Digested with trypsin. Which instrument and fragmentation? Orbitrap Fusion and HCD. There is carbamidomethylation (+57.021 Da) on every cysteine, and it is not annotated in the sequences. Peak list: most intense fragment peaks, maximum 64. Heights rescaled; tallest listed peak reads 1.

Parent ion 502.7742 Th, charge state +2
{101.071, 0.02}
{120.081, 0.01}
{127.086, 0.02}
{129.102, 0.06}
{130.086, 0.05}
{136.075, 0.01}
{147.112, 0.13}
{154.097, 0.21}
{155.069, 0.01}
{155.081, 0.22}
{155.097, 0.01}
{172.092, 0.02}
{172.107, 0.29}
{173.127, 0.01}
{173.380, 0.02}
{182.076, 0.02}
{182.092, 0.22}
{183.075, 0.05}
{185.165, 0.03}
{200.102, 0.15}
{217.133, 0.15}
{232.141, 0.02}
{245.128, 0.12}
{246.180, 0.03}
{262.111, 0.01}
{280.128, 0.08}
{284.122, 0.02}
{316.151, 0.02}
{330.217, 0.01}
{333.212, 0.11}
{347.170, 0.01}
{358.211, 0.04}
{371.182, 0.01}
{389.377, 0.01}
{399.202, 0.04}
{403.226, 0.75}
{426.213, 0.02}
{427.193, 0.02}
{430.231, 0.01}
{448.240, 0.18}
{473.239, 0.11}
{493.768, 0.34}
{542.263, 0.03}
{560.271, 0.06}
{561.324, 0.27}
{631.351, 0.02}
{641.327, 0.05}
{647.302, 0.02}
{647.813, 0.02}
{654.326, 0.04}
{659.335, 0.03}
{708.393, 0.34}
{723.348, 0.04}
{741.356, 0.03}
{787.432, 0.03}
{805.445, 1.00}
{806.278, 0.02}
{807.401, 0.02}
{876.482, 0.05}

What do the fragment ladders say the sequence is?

Precursor m/z = 502.7742, charge = 2+, neutral mass = 1003.534 Da.

y series | from C-terminus | start H2O + H+ (19.018):
y1 147.112: +128.094 = K
y2 246.180: +99.068 = V
y3 333.212: +87.032 = S
y4 448.240: +115.028 = D
y5 561.324: +113.084 = L/I
y6 708.393: +147.069 = F
y7 805.445: +97.052 = P
y8 876.482: +71.037 = A
Going from the last y ion to the whole peptide (MH+): 128.06 = Q

Spectrum assigned to QAPFIDSVK (calc. 1003.534 Da). The ladders do not distinguish L from I.

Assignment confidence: 99%
Peak annotations:
101.071 a1
120.081 Imm-F
129.102 y1-H2O
130.086 y1-NH3
147.112 y1
172.107 a2
182.092 b2-H2O
183.075 b2-NH3
200.102 b2
217.133 internal PF-CO
245.128 internal PF
246.180 y2
280.128 b3-NH3
316.151 internal IDS
333.212 y3
358.211 internal PFI
403.226 y7++
426.213 b4-H2O
427.193 b4-NH3
430.231 y4-H2O
448.240 y4
473.239 internal PFID
493.768 p-H2O++
560.271 internal PFIDS
561.324 y5
654.326 b6-H2O
659.335 internal PFIDSV
708.393 y6
741.356 b7-H2O
787.432 y7-H2O
805.445 y7
876.482 y8